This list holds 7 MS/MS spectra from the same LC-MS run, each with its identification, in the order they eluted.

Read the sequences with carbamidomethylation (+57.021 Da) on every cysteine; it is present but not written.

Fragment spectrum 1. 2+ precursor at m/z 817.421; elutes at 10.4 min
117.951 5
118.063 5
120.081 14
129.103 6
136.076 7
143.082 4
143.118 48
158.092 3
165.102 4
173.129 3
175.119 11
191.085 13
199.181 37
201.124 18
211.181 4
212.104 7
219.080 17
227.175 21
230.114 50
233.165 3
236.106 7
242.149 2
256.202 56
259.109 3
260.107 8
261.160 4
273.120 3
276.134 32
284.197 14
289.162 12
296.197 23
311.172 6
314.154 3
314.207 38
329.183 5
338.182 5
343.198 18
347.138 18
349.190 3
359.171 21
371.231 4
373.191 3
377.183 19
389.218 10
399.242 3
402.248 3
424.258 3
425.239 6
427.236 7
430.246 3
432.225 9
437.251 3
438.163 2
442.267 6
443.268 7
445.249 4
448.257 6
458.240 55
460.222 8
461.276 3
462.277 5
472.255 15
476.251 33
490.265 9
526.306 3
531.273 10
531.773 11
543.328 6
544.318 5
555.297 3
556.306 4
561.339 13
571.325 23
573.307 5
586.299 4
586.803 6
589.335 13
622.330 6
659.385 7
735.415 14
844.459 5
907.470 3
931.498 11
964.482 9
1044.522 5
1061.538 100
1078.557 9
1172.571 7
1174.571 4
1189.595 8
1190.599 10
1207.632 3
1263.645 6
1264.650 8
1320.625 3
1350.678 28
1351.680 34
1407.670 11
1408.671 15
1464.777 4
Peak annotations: [(136.076, "Imm-Y"), (158.092, "y1-NH3"), (175.119, "y1"), (199.181, "a2"), (212.104, "internal-PGG"), (227.175, "b2"), (296.197, "b3-H2O"), (314.207, "b3"), (338.182, "y2"), (347.138, "internal-SMQ"), (427.236, "b4-H2O"), (437.251, "y3"), (445.249, "b4"), (460.222, "internal-ISMQ"), (531.273, "y10++"), (531.773, "y10++ iso1"), (555.297, "b5-H2O"), (573.307, "b5"), (586.299, "y11-H2O++"), (586.803, "y11-H2O++ iso1"), (622.330, "y5"), (735.415, "y6"), (907.470, "y8"), (964.482, "y9"), (1061.538, "y10"), (1172.571, "y11-NH3"), (1189.595, "y11"), (1190.599, "y11 iso1"), (1320.625, "y12"), (1407.670, "y13"), (1408.671, "y13 iso1")]
What it could be:
1) IISMQPGGDLGQVYR [almost certain]
PTMs: none
Formula: C71H116N20O22S

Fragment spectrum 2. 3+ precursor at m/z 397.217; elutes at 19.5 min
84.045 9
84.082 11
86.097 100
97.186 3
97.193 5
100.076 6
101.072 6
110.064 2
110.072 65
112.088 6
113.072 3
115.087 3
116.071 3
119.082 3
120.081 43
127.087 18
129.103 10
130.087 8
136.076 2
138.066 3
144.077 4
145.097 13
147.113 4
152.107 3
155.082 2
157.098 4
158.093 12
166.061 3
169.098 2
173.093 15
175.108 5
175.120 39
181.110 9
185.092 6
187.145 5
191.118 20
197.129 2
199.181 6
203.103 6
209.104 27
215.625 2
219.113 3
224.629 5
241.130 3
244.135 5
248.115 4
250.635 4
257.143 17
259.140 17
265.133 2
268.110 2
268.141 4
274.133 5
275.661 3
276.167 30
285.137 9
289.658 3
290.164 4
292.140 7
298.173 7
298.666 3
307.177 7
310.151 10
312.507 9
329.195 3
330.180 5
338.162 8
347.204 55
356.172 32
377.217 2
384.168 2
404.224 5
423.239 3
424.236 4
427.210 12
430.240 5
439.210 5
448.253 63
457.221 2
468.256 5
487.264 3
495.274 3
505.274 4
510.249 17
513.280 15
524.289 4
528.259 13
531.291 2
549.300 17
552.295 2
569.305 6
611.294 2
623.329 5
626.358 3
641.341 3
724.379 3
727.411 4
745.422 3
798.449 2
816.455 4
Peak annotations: [(86.097, "Imm-L/I"), (110.072, "Imm-H"), (112.088, "Imm-R-NH3"), (120.081, "Imm-F"), (145.097, "internal-AT-CO"), (155.082, "internal-AT-H2O"), (158.093, "y1-NH3"), (173.093, "internal-AT"), (175.108, "internal-TT-CO"), (175.120, "y1"), (181.110, "internal-HA-CO"), (185.092, "internal-TT-H2O"), (191.118, "a2"), (203.103, "internal-TT"), (209.104, "internal-HA"), (215.625, "y4-H2O++"), (219.113, "b2"), (224.629, "y4++"), (257.143, "internal-FH-CO"), (259.140, "y2-NH3"), (276.167, "y2"), (285.137, "internal-FH"), (292.140, "internal-HAT-H2O"), (310.151, "internal-HAT"), (329.195, "y3-H2O"), (330.180, "y3-NH3"), (338.162, "b3-H2O"), (347.204, "y3"), (356.172, "b3"), (423.239, "internal-HATL"), (427.210, "b4"), (430.240, "y4-H2O"), (448.253, "y4"), (457.221, "internal-FHAT"), (510.249, "b5-H2O"), (528.259, "b5"), (531.291, "y5-H2O"), (549.300, "y5"), (623.329, "b6-H2O"), (641.341, "b6"), (724.379, "b7-H2O"), (745.422, "y7-H2O"), (816.455, "y8-H2O")]
What it could be:
1) AFHATLTTATR [almost certain]
PTMs: none
Formula: C52H84N16O16

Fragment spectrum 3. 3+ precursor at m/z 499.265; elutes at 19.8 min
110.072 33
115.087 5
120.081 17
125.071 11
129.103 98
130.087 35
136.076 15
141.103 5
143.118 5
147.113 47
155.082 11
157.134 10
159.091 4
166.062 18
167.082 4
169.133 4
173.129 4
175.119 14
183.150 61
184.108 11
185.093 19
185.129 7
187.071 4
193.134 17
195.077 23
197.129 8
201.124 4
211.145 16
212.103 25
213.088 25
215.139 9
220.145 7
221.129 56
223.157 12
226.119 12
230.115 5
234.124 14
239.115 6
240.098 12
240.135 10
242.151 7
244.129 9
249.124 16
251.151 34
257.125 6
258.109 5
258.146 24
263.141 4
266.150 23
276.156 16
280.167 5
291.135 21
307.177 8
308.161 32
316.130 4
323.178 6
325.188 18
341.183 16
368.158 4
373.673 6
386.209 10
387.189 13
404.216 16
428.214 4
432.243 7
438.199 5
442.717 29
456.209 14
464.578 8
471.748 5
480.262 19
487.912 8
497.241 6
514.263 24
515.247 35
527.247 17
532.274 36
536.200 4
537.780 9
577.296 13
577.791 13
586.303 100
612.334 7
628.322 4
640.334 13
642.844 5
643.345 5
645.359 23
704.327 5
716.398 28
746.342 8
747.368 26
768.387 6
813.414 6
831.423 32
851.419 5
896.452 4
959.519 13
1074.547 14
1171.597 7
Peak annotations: [(129.103, "y1-H2O"), (130.087, "y1-NH3"), (147.113, "y1"), (157.134, "internal-AI-CO"), (183.150, "internal-PL-CO"), (184.108, "a2"), (185.093, "internal-PD-CO"), (185.129, "internal-AI"), (187.071, "internal-DA"), (195.077, "b2-NH3"), (211.145, "internal-PL"), (212.103, "b2"), (213.088, "internal-PD"), (230.115, "internal-QE-CO"), (240.098, "internal-QE-H2O"), (242.151, "internal-IQ"), (244.129, "internal-DK"), (257.125, "internal-QQ"), (258.109, "internal-QE"), (258.146, "y2-H2O"), (276.156, "y2"), (307.177, "b3-H2O"), (308.161, "b3-NH3"), (325.188, "b3"), (341.183, "internal-PDK"), (387.189, "y3-NH3"), (404.216, "y3"), (428.214, "internal-DAIQ"), (456.209, "internal-PDKD"), (471.748, "y8-NH3++"), (480.262, "y8++"), (514.263, "y4-H2O"), (515.247, "y4-NH3"), (527.247, "internal-PDKDA"), (532.274, "y4"), (537.780, "y9++"), (577.296, "y10-H2O++"), (577.791, "y10-NH3++"), (586.303, "y10++"), (640.334, "internal-PDKDAI"), (642.844, "y11++"), (643.345, "y11++ iso1"), (645.359, "y5"), (716.398, "y6"), (813.414, "y7-H2O"), (831.423, "y7"), (959.519, "y8"), (1074.547, "y9"), (1171.597, "y10")]
What it could be:
1) NPLPDKDAIQQEK [almost certain]
PTMs: none
Formula: C64H106N18O23

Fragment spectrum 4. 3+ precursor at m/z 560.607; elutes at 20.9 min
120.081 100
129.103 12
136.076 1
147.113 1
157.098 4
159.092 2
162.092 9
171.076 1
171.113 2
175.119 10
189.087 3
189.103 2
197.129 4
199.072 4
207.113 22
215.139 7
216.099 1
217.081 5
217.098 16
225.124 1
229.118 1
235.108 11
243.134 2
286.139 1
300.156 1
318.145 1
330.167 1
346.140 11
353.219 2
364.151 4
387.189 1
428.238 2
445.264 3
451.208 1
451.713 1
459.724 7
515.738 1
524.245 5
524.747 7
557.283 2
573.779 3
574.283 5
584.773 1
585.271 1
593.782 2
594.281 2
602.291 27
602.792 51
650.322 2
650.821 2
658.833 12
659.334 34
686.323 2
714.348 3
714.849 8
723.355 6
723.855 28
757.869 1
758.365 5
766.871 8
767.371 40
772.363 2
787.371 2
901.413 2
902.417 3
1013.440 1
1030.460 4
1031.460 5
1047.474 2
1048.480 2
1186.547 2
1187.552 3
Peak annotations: [(120.081, "Imm-F"), (129.103, "internal-GV-CO"), (157.098, "internal-GV"), (171.113, "internal-IG"), (175.119, "y1"), (189.087, "internal-SE-CO"), (199.072, "internal-SE-H2O"), (207.113, "a2"), (215.139, "internal-EI-CO"), (216.099, "internal-NT"), (217.081, "internal-SE"), (217.098, "b2-H2O"), (225.124, "internal-EI-H2O"), (229.118, "internal-VE"), (235.108, "b2"), (243.134, "internal-EI"), (286.139, "internal-GVE"), (300.156, "internal-EIG"), (330.167, "internal-SEI"), (346.140, "b3-H2O"), (364.151, "b3"), (387.189, "internal-SEIG"), (428.238, "y3-NH3"), (445.264, "y3"), (451.208, "y7-NH3++"), (459.724, "y7++"), (515.738, "y8-NH3++"), (524.245, "y8++"), (557.283, "y4-NH3"), (573.779, "y9++"), (593.782, "y10-NH3++"), (594.281, "y10-NH3++ iso1"), (602.291, "y10++"), (650.322, "y11-NH3++"), (650.821, "y11-NH3++ iso1"), (658.833, "y11++"), (686.323, "y5-NH3"), (714.348, "y12-H2O++"), (723.355, "y12++"), (757.869, "y13-H2O++"), (766.871, "y13++"), (787.371, "y6-NH3"), (901.413, "y7-NH3"), (1030.460, "y8-NH3"), (1031.460, "y8-NH3 iso1"), (1047.474, "y8"), (1048.480, "y8 iso1"), (1186.547, "y10-NH3")]
What it could be:
1) FSEIGVENTEENRR [almost certain]
PTMs: none
Formula: C69H110N22O27

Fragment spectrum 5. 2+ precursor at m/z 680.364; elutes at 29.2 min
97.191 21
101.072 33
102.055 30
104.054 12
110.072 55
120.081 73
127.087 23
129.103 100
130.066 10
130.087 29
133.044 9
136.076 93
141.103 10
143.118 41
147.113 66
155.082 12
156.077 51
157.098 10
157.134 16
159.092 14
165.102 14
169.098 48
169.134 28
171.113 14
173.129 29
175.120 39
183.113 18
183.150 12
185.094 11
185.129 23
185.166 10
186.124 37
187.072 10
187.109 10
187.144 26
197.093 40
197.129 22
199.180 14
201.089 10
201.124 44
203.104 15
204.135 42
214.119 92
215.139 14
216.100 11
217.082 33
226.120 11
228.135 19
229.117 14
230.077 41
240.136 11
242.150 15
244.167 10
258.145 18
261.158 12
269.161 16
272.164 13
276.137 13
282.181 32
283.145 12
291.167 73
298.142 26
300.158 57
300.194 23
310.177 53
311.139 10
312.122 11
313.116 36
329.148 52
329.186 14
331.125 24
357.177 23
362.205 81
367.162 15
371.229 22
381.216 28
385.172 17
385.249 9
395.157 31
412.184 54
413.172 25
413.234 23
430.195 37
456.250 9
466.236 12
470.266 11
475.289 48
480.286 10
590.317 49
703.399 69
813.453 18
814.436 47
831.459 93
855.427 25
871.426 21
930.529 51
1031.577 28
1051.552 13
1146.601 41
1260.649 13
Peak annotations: [(101.072, "Imm-Q"), (129.103, "y1-H2O"), (130.087, "y1-NH3"), (147.113, "y1"), (186.124, "a2"), (187.109, "y2-NH3"), (197.093, "b2-NH3"), (204.135, "y2"), (214.119, "b2"), (216.100, "internal-ASG"), (272.164, "internal-IAS"), (291.167, "y3"), (300.158, "internal-DIA"), (311.139, "b3-H2O"), (312.122, "b3-NH3"), (313.116, "internal-NDT-H2O"), (329.148, "b3"), (329.186, "internal-TVQ"), (331.125, "internal-NDT"), (357.177, "internal-QLD"), (362.205, "y4"), (412.184, "b4-H2O"), (413.172, "b4-NH3"), (430.195, "b4"), (456.250, "internal-VQLD"), (470.266, "internal-QLDI"), (475.289, "y5"), (590.317, "y6"), (703.399, "y7"), (813.453, "y8-H2O"), (814.436, "y8-NH3"), (831.459, "y8"), (930.529, "y9"), (1031.577, "y10"), (1051.552, "b10-H2O"), (1146.601, "y11"), (1260.649, "y12")]
What it could be:
1) VNDTVQLDIASGK [almost certain]
PTMs: none
Formula: C57H98N16O22

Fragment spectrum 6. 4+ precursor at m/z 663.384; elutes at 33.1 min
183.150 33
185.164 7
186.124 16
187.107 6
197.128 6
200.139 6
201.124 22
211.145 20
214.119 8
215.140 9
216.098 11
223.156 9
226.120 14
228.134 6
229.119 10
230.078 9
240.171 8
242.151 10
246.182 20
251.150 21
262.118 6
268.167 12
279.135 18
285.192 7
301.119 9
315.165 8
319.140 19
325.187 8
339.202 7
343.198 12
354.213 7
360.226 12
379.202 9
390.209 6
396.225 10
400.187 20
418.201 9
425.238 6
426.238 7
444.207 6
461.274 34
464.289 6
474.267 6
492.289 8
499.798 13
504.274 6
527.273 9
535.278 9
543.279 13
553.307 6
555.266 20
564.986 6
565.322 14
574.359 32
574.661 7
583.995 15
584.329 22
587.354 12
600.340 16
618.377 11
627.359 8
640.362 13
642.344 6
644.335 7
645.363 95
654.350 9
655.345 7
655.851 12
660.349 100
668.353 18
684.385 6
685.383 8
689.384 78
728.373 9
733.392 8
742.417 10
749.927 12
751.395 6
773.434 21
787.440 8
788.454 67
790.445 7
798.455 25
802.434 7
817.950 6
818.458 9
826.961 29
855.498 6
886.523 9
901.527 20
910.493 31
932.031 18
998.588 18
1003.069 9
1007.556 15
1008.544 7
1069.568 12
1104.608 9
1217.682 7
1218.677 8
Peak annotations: [(240.171, "a3"), (246.182, "y2"), (268.167, "b3"), (315.165, "internal-TNV"), (339.202, "internal-PLQ"), (343.198, "y3-NH3"), (354.213, "internal-PQK"), (360.226, "y3"), (379.202, "b4-NH3"), (396.225, "b4"), (425.238, "internal-PIVD"), (444.207, "internal-KEDA"), (461.274, "y4"), (499.798, "y9++"), (574.359, "y5"), (583.995, "b16+++"), (584.329, "b16+++ iso1"), (654.350, "internal-PLKEDA"), (689.384, "y6"), (788.454, "y7"), (817.950, "b15-H2O++"), (818.458, "b15-H2O++ iso1"), (826.961, "b15++"), (932.031, "b17++"), (998.588, "y9"), (1003.069, "y18++")]
What it could be:
1) GPLQLHPQKPLKEDAPIVDITNVK [highly likely]
PTMs: none
Formula: C120H200N32O35

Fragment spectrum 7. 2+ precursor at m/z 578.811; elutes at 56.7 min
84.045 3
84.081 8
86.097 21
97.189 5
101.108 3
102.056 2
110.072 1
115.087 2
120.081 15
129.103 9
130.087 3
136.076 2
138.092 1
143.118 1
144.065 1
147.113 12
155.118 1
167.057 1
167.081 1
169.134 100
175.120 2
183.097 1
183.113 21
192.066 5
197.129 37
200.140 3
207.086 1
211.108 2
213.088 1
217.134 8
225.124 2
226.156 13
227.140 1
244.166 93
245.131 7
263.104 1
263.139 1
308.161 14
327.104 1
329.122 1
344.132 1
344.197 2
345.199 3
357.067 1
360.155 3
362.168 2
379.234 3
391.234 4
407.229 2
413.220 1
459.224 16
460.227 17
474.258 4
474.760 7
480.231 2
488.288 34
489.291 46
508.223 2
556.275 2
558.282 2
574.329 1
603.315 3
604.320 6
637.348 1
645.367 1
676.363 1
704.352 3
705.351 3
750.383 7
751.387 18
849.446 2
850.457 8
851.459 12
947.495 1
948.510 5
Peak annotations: [(84.045, "a1"), (84.081, "Imm-K-NH3"), (101.108, "Imm-K"), (120.081, "Imm-F"), (129.103, "y1-H2O"), (130.087, "y1-NH3"), (147.113, "y1"), (183.113, "a2"), (211.108, "b2"), (226.156, "y2-H2O"), (227.140, "y2-NH3"), (244.166, "y2"), (308.161, "b3"), (344.197, "internal-PVF"), (360.155, "internal-FDP"), (379.234, "a4"), (391.234, "y3"), (407.229, "b4"), (459.224, "internal-PVFD"), (488.288, "y4"), (556.275, "internal-PVFDP"), (603.315, "y5"), (750.383, "y6"), (849.446, "y7")]
What it could be:
1) (pyro)-QVPVFDPFPK [almost certain]
PTMs: cyclisation to pyroglutamate on the N-terminus
Formula: C58H81N11O14

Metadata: Protein digestion was performed with trypsin. Measured on Q Exactive HF.